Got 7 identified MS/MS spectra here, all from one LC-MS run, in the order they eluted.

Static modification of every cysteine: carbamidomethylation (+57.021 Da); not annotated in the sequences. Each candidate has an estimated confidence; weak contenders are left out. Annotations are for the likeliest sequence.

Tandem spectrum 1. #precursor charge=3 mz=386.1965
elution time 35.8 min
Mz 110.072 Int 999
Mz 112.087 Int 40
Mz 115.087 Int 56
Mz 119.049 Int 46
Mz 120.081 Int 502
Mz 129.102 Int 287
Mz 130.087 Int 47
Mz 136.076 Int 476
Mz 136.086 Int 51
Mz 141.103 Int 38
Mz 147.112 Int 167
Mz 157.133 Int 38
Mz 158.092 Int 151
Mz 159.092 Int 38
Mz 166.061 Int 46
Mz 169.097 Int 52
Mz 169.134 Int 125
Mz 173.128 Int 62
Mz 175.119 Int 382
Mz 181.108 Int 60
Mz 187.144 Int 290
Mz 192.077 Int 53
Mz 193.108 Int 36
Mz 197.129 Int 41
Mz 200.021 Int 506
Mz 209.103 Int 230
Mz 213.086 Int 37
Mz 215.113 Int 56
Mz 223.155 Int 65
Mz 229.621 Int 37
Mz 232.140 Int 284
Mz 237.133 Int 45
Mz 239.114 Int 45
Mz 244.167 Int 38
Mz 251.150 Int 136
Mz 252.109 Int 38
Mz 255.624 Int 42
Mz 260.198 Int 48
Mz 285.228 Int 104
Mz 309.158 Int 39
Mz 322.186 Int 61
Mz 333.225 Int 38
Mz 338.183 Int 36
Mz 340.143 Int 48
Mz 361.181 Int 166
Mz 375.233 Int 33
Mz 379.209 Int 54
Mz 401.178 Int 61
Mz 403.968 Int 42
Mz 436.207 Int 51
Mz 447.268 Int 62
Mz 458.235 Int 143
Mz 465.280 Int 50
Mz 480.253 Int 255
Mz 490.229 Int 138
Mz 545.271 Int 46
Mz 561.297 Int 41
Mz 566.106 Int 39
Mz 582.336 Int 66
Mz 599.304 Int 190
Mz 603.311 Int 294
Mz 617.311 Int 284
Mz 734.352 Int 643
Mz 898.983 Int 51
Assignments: 175.12 -> y1 +R | 232.14 -> y2 +G | 361.18 -> y3 +E | 490.23 -> y4 +E | 603.31 -> y5 +I | 734.35 -> y6 +M | 436.21 -> y7^2+ +H | 158.09 -> y1-NH3 | 215.11 -> y2-NH3 | 197.13 -> b2-H2O | 187.14 -> a2 | 181.11 -> internal-AH-CO | 209.10 -> internal-AH | 322.19 -> internal-LAH | 340.14 -> internal-AHM | 110.07 -> Imm-H | 112.09 -> Imm-R-NH3
Proposed peptides:
  TLAHMIEEGR - very high, 99%
Mass error: -2.6 ppm; Bond coverage: 7 of 9; Organism: Apis mellifera

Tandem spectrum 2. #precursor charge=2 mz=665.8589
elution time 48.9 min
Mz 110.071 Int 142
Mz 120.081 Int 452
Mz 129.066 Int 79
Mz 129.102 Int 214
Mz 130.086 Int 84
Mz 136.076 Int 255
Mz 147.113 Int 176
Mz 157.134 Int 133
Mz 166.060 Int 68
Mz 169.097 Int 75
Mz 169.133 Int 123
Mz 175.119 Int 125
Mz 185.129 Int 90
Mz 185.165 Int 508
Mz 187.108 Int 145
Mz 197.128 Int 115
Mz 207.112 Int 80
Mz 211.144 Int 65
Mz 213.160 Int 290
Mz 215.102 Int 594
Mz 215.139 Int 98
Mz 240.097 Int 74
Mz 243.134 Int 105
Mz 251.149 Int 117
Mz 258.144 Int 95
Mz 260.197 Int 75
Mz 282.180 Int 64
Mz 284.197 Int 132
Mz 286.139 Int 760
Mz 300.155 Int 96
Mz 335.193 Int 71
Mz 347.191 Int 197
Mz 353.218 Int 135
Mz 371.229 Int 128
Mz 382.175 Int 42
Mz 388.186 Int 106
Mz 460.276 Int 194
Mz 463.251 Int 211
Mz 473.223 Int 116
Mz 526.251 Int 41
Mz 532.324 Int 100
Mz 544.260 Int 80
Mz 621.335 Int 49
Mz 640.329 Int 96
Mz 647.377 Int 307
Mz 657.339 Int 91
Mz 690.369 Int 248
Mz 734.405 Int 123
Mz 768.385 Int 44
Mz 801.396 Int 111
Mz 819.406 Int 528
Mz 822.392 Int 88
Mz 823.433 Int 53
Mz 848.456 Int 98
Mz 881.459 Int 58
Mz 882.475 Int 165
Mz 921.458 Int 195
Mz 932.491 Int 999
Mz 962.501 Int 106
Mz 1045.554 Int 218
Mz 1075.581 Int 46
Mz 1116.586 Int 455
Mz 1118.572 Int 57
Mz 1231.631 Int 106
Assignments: 147.11 -> y1 +K | 347.19 -> y3 +AE | 460.28 -> y4 +L | 690.37 -> y6 +TE | 819.41 -> y7 +E | 932.49 -> y8 +I | 1231.63 -> y11 +DAI | 215.10 -> b2 +VD | 286.14 -> b3 +A | 129.10 -> y1-H2O | 130.09 -> y1-NH3 | 801.40 -> y7-H2O | 187.11 -> a2 | 258.14 -> a3 | 657.34 -> precursor-NH3^2+ | 300.16 -> internal-DAI | 473.22 -> internal-IETE
Proposed peptides:
  VDAIIETELAEK - very high, 99%
Mass error: +0.4 ppm; Bond coverage: 9 of 11; Organism: Apis mellifera
Probable second peptide in the scan: VIAYFATVGASTK/2 at m/z 664.37, with 213.16 -> b2 | 284.20 -> b3 | 335.19 -> y3 | 463.25 -> y5 | 734.41 -> y8

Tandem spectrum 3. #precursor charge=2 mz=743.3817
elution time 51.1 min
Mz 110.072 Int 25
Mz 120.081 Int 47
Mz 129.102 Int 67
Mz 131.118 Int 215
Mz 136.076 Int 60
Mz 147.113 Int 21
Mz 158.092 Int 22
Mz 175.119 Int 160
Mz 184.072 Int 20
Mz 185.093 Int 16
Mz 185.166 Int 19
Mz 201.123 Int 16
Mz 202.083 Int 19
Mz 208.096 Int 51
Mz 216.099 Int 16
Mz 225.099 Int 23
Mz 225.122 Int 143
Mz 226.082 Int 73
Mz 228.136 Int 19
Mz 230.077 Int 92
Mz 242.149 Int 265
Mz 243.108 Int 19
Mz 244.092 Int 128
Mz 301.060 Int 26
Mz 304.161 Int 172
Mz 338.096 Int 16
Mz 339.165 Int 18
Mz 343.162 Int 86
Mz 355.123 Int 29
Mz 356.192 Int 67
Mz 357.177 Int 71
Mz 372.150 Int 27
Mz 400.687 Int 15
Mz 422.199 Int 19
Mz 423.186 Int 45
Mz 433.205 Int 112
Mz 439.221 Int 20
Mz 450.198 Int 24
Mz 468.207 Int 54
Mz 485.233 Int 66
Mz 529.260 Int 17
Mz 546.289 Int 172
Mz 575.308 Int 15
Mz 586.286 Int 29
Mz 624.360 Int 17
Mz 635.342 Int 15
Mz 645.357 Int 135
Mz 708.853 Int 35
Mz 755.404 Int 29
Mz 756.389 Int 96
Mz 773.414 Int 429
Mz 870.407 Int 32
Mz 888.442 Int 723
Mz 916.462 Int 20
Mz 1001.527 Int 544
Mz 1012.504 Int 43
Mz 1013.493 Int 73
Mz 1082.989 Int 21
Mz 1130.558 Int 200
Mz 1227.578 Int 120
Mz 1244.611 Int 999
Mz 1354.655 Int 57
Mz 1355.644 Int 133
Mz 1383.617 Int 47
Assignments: 175.12 -> y1 +R | 304.16 -> y2 +E | 433.21 -> y3 +E | 546.29 -> y4 +L | 645.36 -> y5 +V | 773.41 -> y6 +Q | 888.44 -> y7 +D | 1001.53 -> y8 +I | 1130.56 -> y9 +E | 1244.61 -> y10 +N | 242.15 -> b2 +LQ | 356.19 -> b3 +N | 485.23 -> b4 +E | 158.09 -> y1-NH3 | 529.26 -> y4-NH3 | 755.40 -> y6-H2O | 756.39 -> y6-NH3 | 1227.58 -> y10-NH3 | 1354.66 -> y11-H2O | 1355.64 -> y11-NH3 | 225.12 -> b2-NH3 | 339.17 -> b3-NH3 | 468.21 -> b4-NH3 | 216.10 -> internal-NE-CO | 226.08 -> internal-NE-H2O | 228.14 -> internal-QV | 243.11 -> internal-QN | 244.09 -> internal-NE | 343.16 -> internal-DQV | 357.18 -> internal-NEI | 372.15 -> internal-QNE
Proposed peptides:
  LQNEIDQVLEER - very high, 99%
Mass error: +1.2 ppm; Bond coverage: 10 of 11; Organism: Apis mellifera

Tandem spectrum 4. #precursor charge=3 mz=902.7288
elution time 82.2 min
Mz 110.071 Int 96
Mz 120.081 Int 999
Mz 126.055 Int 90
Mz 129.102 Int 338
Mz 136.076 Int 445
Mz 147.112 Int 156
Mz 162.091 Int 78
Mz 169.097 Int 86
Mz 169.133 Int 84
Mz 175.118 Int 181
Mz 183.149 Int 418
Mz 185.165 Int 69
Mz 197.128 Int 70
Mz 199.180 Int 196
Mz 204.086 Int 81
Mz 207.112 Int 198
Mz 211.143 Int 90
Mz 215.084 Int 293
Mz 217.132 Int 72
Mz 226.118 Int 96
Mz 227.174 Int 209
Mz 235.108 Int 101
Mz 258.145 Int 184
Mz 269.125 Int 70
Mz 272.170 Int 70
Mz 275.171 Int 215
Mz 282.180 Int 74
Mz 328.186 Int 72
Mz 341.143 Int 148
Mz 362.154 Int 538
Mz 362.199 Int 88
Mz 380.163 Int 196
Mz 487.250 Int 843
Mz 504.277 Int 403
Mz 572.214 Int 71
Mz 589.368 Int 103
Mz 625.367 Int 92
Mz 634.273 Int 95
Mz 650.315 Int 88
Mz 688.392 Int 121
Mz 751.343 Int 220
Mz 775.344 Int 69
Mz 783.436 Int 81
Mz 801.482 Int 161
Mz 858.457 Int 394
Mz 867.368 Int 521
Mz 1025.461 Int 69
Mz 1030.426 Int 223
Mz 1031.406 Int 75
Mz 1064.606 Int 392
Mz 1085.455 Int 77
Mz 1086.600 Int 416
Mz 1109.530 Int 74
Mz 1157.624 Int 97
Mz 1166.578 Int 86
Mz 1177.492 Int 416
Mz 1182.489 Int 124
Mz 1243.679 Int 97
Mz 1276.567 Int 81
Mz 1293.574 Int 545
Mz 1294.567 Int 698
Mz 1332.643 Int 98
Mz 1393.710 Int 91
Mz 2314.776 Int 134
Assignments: 147.11 -> y1 +K | 275.17 -> y2 +Q | 487.25 -> y4 +PD | 650.32 -> y5 +Y | 867.37 -> y7 +GC | 1030.43 -> y8 +Y | 1177.49 -> y9 +F | 235.11 -> b2 +FS | 129.10 -> y1-H2O | 258.15 -> y2-NH3 | 207.11 -> a2 | 341.14 -> internal-PDQ | 110.07 -> Imm-H | 120.08 -> Imm-F | 136.08 -> Imm-Y
Proposed peptides:
  FSPITWTHDNCGIFYGCYPDQK - high, 90%
Mass error: -1.2 ppm; Bond coverage: 8 of 21; Organism: Apis mellifera

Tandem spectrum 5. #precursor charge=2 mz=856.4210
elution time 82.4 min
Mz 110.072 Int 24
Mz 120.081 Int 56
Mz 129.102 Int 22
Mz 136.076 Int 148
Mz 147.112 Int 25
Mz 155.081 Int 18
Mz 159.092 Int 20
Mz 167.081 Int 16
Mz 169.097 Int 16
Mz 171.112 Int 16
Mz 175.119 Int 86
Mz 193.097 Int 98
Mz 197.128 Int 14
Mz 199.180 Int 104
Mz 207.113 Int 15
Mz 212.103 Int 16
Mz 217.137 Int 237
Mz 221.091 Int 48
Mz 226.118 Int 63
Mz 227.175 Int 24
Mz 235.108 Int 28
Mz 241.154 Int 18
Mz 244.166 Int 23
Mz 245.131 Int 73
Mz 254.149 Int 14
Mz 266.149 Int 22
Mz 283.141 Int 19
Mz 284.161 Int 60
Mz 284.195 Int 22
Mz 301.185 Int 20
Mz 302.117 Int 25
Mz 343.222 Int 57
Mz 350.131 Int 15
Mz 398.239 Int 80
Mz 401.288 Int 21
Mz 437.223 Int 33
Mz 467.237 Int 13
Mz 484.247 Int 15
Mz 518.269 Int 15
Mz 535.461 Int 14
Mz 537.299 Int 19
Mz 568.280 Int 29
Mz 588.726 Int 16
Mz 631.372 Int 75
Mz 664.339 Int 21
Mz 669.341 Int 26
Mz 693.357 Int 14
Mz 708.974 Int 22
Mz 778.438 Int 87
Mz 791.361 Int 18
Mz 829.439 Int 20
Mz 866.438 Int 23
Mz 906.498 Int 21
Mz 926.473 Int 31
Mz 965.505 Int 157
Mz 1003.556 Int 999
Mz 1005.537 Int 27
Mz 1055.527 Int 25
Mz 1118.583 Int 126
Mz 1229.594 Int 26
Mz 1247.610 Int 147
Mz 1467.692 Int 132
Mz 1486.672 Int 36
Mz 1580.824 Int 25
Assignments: 175.12 -> y1 +R | 401.29 -> y3 +LL | 631.37 -> y5 +TE | 778.44 -> y6 +F | 906.50 -> y7 +Q | 1003.56 -> y8 +P | 1118.58 -> y9 +D | 1247.61 -> y10 +E | 1467.69 -> y12 +GY | 1580.82 -> y13 +L | 245.13 -> b2 +ML | 1229.59 -> y10-H2O | 217.14 -> a2 | 171.11 -> internal-LG | 193.10 -> internal-GY-CO | 199.18 -> internal-LL-CO | 221.09 -> internal-GY | 226.12 -> internal-PQ | 227.18 -> internal-LL | 120.08 -> Imm-F | 136.08 -> Imm-Y
Proposed peptides:
  MLGYEDPQFTELLR - very high, 99%
Mass error: -0.7 ppm; Bond coverage: 10 of 13; Organism: Apis mellifera

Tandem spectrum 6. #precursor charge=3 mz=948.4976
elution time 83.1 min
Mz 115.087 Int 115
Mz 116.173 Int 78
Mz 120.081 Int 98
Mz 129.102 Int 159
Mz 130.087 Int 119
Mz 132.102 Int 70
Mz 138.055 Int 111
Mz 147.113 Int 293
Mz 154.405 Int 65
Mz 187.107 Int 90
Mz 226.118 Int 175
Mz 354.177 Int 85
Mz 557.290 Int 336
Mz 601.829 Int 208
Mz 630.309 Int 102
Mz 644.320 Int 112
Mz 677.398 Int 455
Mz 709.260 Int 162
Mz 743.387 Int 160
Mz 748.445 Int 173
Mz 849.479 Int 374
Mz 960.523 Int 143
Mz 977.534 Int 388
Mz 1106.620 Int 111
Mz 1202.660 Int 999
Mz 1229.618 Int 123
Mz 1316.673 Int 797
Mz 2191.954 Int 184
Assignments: 147.11 -> y1 +K | 677.40 -> y6 | 748.45 -> y7 +A | 849.48 -> y8 +T | 977.53 -> y9 +Q | 1202.66 -> y11 +PQ | 601.83 -> y11^2+ | 1316.67 -> y12 +N | 187.11 -> b2 +VS | 630.31 -> b7 | 743.39 -> b8 +I | 129.10 -> y1-H2O | 130.09 -> y1-NH3 | 960.52 -> y9-NH3 | 226.12 -> internal-PQ | 354.18 -> internal-PQQ | 557.29 -> internal-PSTSAI | 120.08 -> Imm-F
Proposed peptides:
  VSPSTSAIITDDGIGINPQQTAGNVFLK - high, 90%
Mass error: -0.1 ppm; Bond coverage: 10 of 27; Organism: Apis mellifera

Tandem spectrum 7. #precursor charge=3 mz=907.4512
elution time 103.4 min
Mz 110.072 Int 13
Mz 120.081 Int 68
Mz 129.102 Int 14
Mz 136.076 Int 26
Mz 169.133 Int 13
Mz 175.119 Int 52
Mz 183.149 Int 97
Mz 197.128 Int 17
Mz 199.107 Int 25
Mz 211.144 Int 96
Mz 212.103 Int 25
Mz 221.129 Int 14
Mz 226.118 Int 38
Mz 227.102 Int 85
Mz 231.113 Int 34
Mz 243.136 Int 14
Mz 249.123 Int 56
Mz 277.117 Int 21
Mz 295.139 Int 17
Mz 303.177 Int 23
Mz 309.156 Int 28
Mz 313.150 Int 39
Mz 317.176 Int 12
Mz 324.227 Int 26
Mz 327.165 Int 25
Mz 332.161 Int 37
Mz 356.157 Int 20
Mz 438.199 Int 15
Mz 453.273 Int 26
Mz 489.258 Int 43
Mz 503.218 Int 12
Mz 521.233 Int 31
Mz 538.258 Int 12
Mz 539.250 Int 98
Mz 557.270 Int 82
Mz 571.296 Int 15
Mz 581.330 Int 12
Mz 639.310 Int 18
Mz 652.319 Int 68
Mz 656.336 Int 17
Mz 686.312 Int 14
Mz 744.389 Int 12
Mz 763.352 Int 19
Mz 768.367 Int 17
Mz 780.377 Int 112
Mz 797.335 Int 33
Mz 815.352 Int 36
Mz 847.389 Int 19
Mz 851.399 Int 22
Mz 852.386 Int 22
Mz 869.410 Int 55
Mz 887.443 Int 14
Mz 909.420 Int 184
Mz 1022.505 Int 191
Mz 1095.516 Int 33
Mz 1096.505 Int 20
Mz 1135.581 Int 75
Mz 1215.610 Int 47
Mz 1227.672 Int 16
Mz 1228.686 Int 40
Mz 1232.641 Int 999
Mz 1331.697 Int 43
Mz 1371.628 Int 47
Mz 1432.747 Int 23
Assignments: 175.12 -> y1 +R | 303.18 -> y2 +Q | 489.26 -> y3 +W | 652.32 -> y4 +Y | 780.38 -> y5 +Q | 909.42 -> y6 +E | 1022.51 -> y7 +L | 1135.58 -> y8 +L | 1232.64 -> y9 +P | 1331.70 -> y10 +V | 1432.75 -> y11 +T | 277.12 -> b2 +EF | 503.22 -> b4 +PE | 815.35 -> b7 +PNT | 763.35 -> y5-NH3 | 1215.61 -> y9-NH3 | 356.16 -> b3-H2O | 797.34 -> b7-H2O | 1371.63 -> b12-H2O | 249.12 -> a2 | 169.13 -> internal-VP-CO | 183.15 -> internal-PL-CO | 197.13 -> internal-VP | 199.11 -> internal-TP | 211.14 -> internal-PL | 212.10 -> internal-PN | 226.12 -> internal-PQ | 227.10 -> internal-PE | 243.14 -> internal-LE | 295.14 -> internal-PNT-H2O | 309.16 -> internal-TPQ-H2O | 313.15 -> internal-PNT | 324.23 -> internal-PLL | 327.17 -> internal-TPQ | 438.20 -> internal-PEPN | 453.27 -> internal-PLLE | 538.26 -> internal-PNTPQ | 581.33 -> internal-PLLEQ | 639.31 -> internal-PNTPQT | 744.39 -> internal-PLLEQY | 120.08 -> Imm-F | 136.08 -> Imm-Y
Proposed peptides:
  EFPEPNTPQTFTVPLLEQYWQR - very high, 99%
Mass error: +1.3 ppm; Bond coverage: 14 of 21; Organism: Apis mellifera

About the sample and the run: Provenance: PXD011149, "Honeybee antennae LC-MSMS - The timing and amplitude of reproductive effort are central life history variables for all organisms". Sample: Apis mellifera. Digest: trypsin. Spectrometer: Q Exactive.